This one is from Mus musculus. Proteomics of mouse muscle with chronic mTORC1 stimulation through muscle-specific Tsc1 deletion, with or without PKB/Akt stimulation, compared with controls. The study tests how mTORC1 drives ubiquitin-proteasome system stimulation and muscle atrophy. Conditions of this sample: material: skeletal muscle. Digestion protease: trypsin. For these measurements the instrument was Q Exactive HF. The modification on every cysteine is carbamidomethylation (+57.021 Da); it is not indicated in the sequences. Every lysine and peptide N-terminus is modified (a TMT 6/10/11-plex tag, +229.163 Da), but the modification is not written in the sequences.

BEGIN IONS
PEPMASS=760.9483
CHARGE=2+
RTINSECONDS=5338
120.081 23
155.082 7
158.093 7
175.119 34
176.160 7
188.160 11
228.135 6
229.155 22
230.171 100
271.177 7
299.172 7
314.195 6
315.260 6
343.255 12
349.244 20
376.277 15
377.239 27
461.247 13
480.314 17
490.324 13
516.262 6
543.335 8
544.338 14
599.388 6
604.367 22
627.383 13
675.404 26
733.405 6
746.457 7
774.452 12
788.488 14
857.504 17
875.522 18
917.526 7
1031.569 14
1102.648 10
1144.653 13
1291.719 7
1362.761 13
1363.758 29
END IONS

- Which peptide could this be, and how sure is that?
  FLNALSLNMIR
Conf.: 99%
Alternatives: none found

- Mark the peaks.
  120.081 -> imm. F, 158.093 -> y1-NH3, 175.119 -> y1, 228.135 -> internal-LN, 230.171 -> cleaved tag, 271.177 -> y2-NH3, 299.172 -> internal-LNA, 349.244 -> a1, 377.239 -> b1, 490.324 -> b2, 516.262 -> y4-NH3, 604.367 -> b3, 675.404 -> b4, 733.405 -> y6, 788.488 -> b5, 857.504 -> b6-H2O, 875.522 -> b6, 917.526 -> y8, 1031.569 -> y9, 1102.648 -> b8, 1144.653 -> y10

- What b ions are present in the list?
  b1, b2, b3, b4, b5, b6 and b8.